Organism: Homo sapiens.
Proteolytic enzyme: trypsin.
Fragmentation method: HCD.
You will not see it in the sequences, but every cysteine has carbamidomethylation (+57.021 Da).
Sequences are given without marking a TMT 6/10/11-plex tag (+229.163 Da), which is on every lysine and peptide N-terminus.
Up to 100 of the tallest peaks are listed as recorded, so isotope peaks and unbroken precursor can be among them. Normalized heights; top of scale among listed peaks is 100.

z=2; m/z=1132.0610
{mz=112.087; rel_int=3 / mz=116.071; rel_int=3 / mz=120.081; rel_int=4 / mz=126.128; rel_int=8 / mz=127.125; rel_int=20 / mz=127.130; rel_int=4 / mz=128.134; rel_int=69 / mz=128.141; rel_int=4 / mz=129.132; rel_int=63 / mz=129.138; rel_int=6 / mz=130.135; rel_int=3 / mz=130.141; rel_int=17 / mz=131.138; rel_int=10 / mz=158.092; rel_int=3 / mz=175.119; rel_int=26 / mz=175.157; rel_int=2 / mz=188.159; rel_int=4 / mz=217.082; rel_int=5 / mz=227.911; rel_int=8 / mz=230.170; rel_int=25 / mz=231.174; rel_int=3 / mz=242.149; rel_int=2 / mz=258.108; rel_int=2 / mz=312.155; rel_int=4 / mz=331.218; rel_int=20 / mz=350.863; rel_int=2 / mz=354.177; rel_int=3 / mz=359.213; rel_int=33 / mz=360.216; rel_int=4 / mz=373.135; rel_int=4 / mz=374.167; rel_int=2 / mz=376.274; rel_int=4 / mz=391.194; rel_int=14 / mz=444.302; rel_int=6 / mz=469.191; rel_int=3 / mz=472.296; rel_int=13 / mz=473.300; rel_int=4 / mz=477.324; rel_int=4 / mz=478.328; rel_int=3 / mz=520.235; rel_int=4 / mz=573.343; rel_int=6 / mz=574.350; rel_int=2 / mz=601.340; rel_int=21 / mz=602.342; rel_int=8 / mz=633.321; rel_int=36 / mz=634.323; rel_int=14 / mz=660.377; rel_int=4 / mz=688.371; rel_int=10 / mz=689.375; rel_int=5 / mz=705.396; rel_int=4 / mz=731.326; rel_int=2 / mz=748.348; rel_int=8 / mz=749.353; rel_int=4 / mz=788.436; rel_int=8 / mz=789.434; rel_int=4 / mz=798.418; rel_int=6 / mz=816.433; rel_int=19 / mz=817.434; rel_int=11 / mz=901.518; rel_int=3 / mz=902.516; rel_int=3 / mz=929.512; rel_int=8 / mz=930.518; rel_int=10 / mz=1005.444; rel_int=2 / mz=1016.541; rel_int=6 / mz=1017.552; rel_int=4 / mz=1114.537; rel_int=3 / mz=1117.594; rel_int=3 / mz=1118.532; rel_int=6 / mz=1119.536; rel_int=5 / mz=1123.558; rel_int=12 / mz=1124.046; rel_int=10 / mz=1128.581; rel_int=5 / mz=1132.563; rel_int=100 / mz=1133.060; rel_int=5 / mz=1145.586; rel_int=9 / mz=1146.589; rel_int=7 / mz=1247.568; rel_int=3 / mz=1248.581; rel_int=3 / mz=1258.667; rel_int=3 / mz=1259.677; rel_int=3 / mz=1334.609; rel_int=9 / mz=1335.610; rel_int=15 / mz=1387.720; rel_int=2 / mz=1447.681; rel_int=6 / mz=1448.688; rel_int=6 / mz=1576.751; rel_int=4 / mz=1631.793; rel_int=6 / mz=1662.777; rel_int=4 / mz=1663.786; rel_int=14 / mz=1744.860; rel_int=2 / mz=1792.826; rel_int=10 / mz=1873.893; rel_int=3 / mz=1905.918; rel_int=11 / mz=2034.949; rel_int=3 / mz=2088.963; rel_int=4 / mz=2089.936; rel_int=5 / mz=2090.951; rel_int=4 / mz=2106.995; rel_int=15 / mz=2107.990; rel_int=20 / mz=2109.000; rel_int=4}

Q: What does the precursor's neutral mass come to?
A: 2262.107 Da, obtained as 2 × (m/z − 1.00728).

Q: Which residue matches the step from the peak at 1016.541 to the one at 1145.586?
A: Difference 129.045, in line with glutamate (E) (residue mass 129.043).

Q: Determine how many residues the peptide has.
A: Length: 17 residues.

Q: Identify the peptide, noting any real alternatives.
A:
1) ELESQISELQEDLESER | 99%

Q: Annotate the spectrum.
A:
112.087	R-NH3 immonium
126.128	tag reporter
127.125	tag reporter
127.130	tag reporter
128.134	tag reporter
128.141	tag reporter
129.132	tag reporter
129.138	tag reporter
130.135	tag reporter
130.141	tag reporter
131.138	tag reporter
158.092	y1-NH3
175.119	y1
217.082	int(ES)
230.170	whole tag
231.174	whole tag+i
242.149	int(QI)
258.108	int(QE)
331.218	a1
359.213	b1
360.216	b1+i
373.135	int(QED)
374.167	y3-NH3
391.194	y3
444.302	a2
472.296	b2
473.300	b2+i
520.235	y4
573.343	a3
574.350	a3+i
601.340	b3
602.342	b3+i
633.321	y5
634.323	y5+i
660.377	a4
688.371	b4
689.375	b4+i
731.326	y6-NH3
748.348	y6
749.353	y6+i
788.436	a5
789.434	a5+i
798.418	b5-H2O
816.433	b5
817.434	b5+i
901.518	a6
902.516	a6+i
929.512	b6
930.518	b6+i
1005.444	y8
1016.541	b7
1017.552	b7+i
1117.594	a8
1118.532	y9
1119.536	y9+i
1123.558	precursor-NH3^2
1145.586	b8
1146.589	b8+i
1247.568	y10
1248.581	y10+i
1258.667	b9
1259.677	b9+i
1334.609	y11
1447.681	y12
1448.688	y12+i
1662.777	y14

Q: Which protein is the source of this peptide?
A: Myosin-9 (MYH9, P35579), residues 1108 to 1124.

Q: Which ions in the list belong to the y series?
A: y1, y3, y4, y5, y6, y8, y9, y10, y11, y12 and y14.